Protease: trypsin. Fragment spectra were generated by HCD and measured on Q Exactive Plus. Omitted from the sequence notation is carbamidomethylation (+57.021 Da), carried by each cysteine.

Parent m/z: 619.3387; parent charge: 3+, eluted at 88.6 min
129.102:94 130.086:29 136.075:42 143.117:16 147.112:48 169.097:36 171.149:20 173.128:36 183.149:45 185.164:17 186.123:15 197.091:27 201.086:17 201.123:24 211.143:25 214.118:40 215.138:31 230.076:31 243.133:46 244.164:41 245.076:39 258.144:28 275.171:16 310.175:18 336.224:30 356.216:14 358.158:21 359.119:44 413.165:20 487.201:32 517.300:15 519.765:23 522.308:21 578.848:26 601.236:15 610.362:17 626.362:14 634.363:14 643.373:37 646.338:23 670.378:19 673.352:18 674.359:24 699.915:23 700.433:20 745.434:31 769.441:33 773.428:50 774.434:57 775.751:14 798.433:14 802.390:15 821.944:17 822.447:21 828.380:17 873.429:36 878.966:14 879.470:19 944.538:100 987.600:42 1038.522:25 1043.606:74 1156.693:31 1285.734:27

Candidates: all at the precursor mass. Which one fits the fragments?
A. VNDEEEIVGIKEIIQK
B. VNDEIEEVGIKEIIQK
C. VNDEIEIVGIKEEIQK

Answer: C

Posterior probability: 99%
Identified fragments:
mz,ion
129.10,y1-18
130.09,y1-17
147.11,y1
186.12,a2
197.09,b2-17
214.12,b2
258.14,y2-17
275.17,y2
356.22,int. IEI
358.16,int. DEI
359.12,int. NDE
487.20,int. DEIE
517.30,y4
522.31,y9^2+
578.85,y10^2+
634.36,y11-18^2+
643.37,y11^2+
646.34,y5
699.92,y12^2+
774.43,y6
821.94,y14^2+
822.45,y14^2+ M+1
878.97,y15^2+
879.47,y15^2+ M+1
944.54,y8
1043.61,y9
1156.69,y10
1285.73,y11